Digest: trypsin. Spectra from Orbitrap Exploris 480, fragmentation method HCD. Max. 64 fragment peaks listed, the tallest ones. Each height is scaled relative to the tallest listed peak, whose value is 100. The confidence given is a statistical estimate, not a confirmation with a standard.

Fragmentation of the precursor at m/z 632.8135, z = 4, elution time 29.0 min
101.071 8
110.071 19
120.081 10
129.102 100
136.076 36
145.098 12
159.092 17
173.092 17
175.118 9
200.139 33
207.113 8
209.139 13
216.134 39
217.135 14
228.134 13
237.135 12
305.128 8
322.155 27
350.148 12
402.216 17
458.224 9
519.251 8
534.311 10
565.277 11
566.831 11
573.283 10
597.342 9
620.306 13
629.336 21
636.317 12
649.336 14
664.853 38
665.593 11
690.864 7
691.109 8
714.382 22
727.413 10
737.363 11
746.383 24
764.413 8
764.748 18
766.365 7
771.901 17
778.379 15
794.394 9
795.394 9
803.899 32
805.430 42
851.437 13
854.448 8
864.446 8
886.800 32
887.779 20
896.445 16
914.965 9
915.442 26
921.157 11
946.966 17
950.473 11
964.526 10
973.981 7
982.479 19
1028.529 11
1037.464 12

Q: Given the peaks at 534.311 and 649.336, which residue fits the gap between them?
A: The peaks are 115.025 apart, matching aspartate (D) with residue mass 115.027.

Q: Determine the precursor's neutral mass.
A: Subtract 1.00728 from the m/z and multiply the result by 4: 2527.225 Da.

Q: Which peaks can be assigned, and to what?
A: 175.118 is y1 +R; 322.155 is y2 +M[Oxidation]; 534.311 is y4 +LV; 649.336 is y5 +D; 778.379 is y6 +E; 915.442 is y7 +H; 458.224 is y7++; 1028.529 is y8 +L; 629.336 is y10++ +TK; 664.853 is y11++ +A; 746.383 is y12++ +Y; 803.899 is y13++ +D; 896.445 is y15++ +GQ; 946.966 is y16++ +T; 982.479 is y17++ +A; 216.134 is b2 +SK; 402.216 is b3 +W; 565.277 is b4 +Y; 636.317 is b5 +A; 737.363 is b6 +T; 794.394 is b7 +G; 1037.464 is b9 +QD; 305.128 is y2-NH3; 714.382 is y6-CH4SO; 851.437 is y7-CH4SO; 964.526 is y8-CH4SO; 771.901 is y13-CH4SO++; 795.394 is y13-NH3++; 864.446 is y15-CH4SO++; 914.965 is y16-CH4SO++; 973.981 is y17-NH3++; 145.098 is AT-CO internal; 173.092 is AT internal; 350.148 is WY internal; 101.071 is immonium Q; 110.071 is immonium H; 136.076 is immonium Y; 159.092 is immonium W

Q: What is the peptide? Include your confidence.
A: SKWYATGQDYATKLHEDLVM[Oxidation]R 0.99